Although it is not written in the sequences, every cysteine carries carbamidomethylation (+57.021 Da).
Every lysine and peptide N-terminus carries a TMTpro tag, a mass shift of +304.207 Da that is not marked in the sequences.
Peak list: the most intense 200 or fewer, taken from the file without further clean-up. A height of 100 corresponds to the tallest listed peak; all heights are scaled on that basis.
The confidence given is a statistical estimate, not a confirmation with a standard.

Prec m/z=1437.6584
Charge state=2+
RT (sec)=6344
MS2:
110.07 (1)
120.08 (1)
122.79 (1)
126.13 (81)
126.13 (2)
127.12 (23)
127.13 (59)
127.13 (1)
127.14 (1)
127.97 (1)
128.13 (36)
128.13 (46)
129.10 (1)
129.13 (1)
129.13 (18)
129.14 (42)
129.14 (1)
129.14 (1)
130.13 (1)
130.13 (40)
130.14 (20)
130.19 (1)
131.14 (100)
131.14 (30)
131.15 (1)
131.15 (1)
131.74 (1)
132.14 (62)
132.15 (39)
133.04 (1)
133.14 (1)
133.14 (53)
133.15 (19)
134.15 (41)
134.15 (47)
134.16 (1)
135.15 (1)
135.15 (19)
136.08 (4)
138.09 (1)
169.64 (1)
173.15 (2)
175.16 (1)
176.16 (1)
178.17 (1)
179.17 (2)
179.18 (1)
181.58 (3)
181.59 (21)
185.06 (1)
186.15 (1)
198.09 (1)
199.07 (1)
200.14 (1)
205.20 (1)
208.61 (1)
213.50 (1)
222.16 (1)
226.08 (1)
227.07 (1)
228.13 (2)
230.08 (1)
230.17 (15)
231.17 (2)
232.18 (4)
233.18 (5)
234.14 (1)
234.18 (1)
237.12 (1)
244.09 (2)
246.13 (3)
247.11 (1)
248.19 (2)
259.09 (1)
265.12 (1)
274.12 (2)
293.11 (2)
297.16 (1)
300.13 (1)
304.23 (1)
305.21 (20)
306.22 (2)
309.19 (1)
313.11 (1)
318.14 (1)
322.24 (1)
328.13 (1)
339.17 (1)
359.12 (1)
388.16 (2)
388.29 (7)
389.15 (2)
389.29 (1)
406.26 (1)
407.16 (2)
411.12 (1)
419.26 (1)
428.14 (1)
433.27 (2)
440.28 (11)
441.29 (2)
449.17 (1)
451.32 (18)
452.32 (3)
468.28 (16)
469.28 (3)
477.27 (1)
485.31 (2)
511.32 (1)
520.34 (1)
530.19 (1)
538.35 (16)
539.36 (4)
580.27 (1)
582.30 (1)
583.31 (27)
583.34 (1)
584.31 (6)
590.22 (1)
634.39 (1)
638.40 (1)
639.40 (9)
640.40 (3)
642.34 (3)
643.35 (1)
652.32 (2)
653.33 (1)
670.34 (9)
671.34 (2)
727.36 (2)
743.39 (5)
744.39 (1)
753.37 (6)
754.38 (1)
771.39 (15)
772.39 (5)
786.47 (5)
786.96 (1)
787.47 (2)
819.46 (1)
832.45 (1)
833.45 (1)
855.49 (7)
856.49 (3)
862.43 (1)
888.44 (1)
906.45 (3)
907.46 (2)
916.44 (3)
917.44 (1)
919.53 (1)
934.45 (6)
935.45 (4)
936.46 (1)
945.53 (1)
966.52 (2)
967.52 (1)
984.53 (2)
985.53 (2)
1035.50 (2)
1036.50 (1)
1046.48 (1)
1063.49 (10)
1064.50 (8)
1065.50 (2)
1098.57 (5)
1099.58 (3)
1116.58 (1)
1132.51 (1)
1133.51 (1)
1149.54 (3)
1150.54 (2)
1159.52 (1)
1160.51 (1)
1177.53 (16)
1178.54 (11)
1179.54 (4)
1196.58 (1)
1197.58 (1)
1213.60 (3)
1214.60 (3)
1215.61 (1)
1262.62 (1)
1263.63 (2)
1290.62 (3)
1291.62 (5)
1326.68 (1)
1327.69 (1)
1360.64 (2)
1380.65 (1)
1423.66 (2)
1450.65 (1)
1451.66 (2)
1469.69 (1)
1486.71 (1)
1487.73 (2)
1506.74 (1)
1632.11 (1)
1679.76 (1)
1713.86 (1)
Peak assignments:
451.32  y1+ +K
538.35  y2+ +S
639.40  y3+ +T
786.47  y4+ +F
468.28  b1+ +Y
583.31  b2+ +D
670.34  b3+ +S
771.39  b4+ +T
934.45  b5+ +Y
1063.49  b6+ +E
1177.53  b7+ +N
1290.62  b8+ +I
1450.65  b9+ +C
520.34  y2-H2O+
855.49  y5-H3PO4+
984.53  y6-H3PO4+
1098.57  y7-H3PO4+
1213.60  y8-H3PO4+
1326.68  y9-H3PO4+
1486.71  y10-H3PO4+
1679.76  y11-H2O+
1713.86  y12-H3PO4+
652.32  b3-H2O+
753.37  b4-H2O+
916.44  b5-H2O+
1159.52  b7-H2O+
440.28  a1+
642.34  a3+
743.39  a4+
906.45  a5+
1035.50  a6+
1149.54  a7+
1262.62  a8+
200.14  int(NI-CO)
226.08  int(EN-H2O)
228.13  int(NI)
230.08  int(DN)
237.12  int(TY-CO)
244.09  int(EN)
246.13  int(IC-CO)
247.11  int(TY-H2O)
265.12  int(TY)
274.12  int(IC)
293.11  int(YE)
359.12  int(DNE)
388.16  int(NIC)
389.15  int(CID)
407.16  int(YEN)
120.08  imm F
133.04  imm C(cam)
136.08  imm Y
305.21  intact tag
126.13  tag reporter
126.13  tag reporter
127.12  tag reporter
127.13  tag reporter
127.13  tag reporter
127.14  tag reporter
128.13  tag reporter
128.13  tag reporter
129.13  tag reporter
129.13  tag reporter
129.14  tag reporter
129.14  tag reporter
129.14  tag reporter
130.13  tag reporter
130.13  tag reporter
130.14  tag reporter
131.14  tag reporter
131.14  tag reporter
131.15  tag reporter
131.15  tag reporter
132.14  tag reporter
132.15  tag reporter
133.14  tag reporter
133.14  tag reporter
133.15  tag reporter
134.15  tag reporter
134.15  tag reporter
134.16  tag reporter
135.15  tag reporter
135.15  tag reporter
306.22  intact tag 13C
441.29  a1+ 13C
452.32  y1+ 13C
469.28  b1+ 13C
539.36  y2+ 13C
584.31  b2+ 13C
640.40  y3+ 13C
643.35  a3+ 13C
653.33  b3-H2O+ 13C
671.34  b3+ 13C
744.39  a4+ 13C
754.38  b4-H2O+ 13C
772.39  b4+ 13C
787.47  y4+ 13C
856.49  y5-H3PO4+ 13C
907.46  a5+ 13C
917.44  b5-H2O+ 13C
935.45  b5+ 13C
936.46  b5+ 13C2
985.53  y6-H3PO4+ 13C
1036.50  a6+ 13C
1064.50  b6+ 13C
1065.50  b6+ 13C2
1099.58  y7-H3PO4+ 13C
1150.54  a7+ 13C
1178.54  b7+ 13C
1179.54  b7+ 13C2
1214.60  y8-H3PO4+ 13C
1215.61  y8-H3PO4+ 13C2
1263.63  a8+ 13C
1291.62  b8+ 13C
1327.69  y9-H3PO4+ 13C
1451.66  b9+ 13C
1487.73  y10-H3PO4+ 13C
Likeliest peptide: YDSTYENICIDNES[+79.9663]FTSK (confident, 99%)
Chemical formula: C109[13C]14H187N24[15N]4O46PS; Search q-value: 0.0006; Protein: Uncharacterized protein (PF3D7_1435600, Q8ILA8); Protein positions: 558-575; Taxon: Plasmodium falciparum

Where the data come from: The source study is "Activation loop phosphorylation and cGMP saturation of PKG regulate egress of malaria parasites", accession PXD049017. Organism(s): Plasmodium falciparum 3D7. Sample details: strain: 3D7; material: schizonts; treatment: compound 2 for 2 h then washout for 15 min; extract: phosphopeptides (SMOAC TiO2 and Fe-NTA), high pH reversed-phase fraction; tmt mix: PKG-GFP control, pkg T695A and pkg T695E lines (rapamycin treated), 3 biological x 2 technical replicates; fraction: 4. Digestion protease: trypsin. Mass spectrometer Orbitrap Eclipse, fragmentation HCD.